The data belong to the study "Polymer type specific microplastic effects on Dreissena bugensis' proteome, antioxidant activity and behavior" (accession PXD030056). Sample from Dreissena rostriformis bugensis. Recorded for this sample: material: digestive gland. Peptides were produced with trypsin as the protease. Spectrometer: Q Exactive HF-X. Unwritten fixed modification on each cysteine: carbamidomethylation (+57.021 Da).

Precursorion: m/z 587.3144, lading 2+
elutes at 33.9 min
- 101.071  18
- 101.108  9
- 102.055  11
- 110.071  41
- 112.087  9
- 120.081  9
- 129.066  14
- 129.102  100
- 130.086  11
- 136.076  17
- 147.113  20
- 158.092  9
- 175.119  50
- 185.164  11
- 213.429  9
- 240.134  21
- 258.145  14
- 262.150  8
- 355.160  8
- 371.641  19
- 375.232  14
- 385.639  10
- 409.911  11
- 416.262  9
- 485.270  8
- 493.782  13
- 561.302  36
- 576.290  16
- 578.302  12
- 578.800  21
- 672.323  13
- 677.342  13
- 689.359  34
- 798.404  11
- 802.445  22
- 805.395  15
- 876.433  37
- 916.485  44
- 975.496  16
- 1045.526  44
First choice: KENLQGEISR
Estimated confidence: 99%
Other candidates: n/a
Molecular formula: C48H84N16O18 | Theoretical neutral mass: 1172.6149 Da | Backbone bonds with an ion: 8 of 9 | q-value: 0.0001 | Neutral mass: 1172.614 Da | Order not fixed by the main ion series: G6-E7
Fragment ions:
- immonium Q, 101.07
- a1, 101.11
- immonium E, 102.06
- immonium R-NH3, 112.09
- y1-NH3, 158.09
- y1, 175.12
- b2-H2O, 240.13
- b2, 258.15
- y2, 262.15
- b3-NH3, 355.16
- y3, 375.23
- b4, 485.27
- y5, 561.30
- parent-H2O++, 578.30
- parent-NH3++, 578.80
- y6-NH3, 672.32
- y6, 689.36
- y7, 802.45
- y8, 916.49
- y9, 1045.53